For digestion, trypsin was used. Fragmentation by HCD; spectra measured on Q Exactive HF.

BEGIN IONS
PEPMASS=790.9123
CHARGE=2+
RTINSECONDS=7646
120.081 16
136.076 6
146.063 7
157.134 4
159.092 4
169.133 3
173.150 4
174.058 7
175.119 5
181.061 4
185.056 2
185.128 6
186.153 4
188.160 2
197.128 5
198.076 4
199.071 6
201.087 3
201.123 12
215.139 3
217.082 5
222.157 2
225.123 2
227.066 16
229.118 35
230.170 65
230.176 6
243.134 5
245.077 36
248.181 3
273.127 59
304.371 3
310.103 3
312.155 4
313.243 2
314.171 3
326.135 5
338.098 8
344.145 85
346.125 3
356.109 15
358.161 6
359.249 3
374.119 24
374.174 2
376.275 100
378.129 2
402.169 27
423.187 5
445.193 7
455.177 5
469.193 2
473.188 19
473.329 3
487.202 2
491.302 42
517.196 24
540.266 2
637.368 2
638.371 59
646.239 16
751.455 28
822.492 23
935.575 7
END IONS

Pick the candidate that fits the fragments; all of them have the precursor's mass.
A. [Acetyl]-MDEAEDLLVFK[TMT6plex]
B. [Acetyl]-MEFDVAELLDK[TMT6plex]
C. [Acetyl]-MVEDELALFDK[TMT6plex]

C fits best.

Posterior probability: 0.99
Peak annotations: 120.081 (F immonium) | 146.063 (a1) | 157.134 (int LA-28) | 174.058 (b1) | 185.128 (int LA) | 201.123 (int VE-28) | 215.139 (int EL-28) | 217.082 (int ED-28) | 225.123 (int EL-18) | 227.066 (int ED-18) | 229.118 (int VE) | 230.170 (cleaved tag) | 243.134 (int EL) | 245.077 (int ED) | 273.127 (b2) | 314.171 (int ELA) | 326.135 (int VED-18) | 344.145 (int VED) | 356.109 (int EDE-18) | 358.161 (int DEL) | 359.249 (y1-17) | 374.119 (int EDE) | 374.174 (a3) | 376.275 (y1) | 402.169 (b3) | 473.188 (int VEDE) | 487.202 (int EDEL) | 491.302 (y2) | 517.196 (b4) | 638.371 (y3) | 646.239 (b5) | 751.455 (y4) | 822.492 (y5) | 935.575 (y6)